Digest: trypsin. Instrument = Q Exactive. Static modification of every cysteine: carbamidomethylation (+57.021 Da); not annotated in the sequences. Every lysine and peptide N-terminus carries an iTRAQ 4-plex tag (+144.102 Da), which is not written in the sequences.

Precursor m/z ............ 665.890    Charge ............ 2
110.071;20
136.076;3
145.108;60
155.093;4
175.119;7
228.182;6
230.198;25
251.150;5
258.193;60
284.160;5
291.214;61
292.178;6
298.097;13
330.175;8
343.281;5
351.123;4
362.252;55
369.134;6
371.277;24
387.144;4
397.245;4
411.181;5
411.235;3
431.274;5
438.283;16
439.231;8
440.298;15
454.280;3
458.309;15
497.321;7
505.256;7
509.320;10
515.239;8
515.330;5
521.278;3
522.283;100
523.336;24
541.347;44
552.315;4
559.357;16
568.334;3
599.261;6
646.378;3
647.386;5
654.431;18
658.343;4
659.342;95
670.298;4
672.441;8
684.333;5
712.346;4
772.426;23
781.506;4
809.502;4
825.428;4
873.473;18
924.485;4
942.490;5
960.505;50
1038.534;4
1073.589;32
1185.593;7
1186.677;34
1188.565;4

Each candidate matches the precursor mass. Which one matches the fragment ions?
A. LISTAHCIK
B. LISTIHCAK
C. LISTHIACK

Chosen: B (LISTIHCAK).

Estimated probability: 99%
Fragment matches: 110.071 (immonium H) | 145.108 (cleaved tag) | 230.198 (a1) | 251.150 (internal IH) | 258.193 (b1) | 291.214 (y1) | 298.097 (internal HC) | 330.175 (y4++) | 343.281 (a2) | 362.252 (y2) | 369.134 (internal HCA) | 371.277 (b2) | 411.181 (internal IHC) | 439.231 (internal STIH) | 440.298 (b3-H2O) | 458.309 (b3) | 505.256 (y3-NH3) | 522.283 (y3) | 541.347 (b4-H2O) | 559.357 (b4) | 654.431 (b5-H2O) | 659.342 (y4) | 672.441 (b5) | 772.426 (y5) | 781.506 (a6) | 809.502 (b6) | 873.473 (y6) | 942.490 (y7-H2O) | 960.505 (y7) | 1073.589 (y8)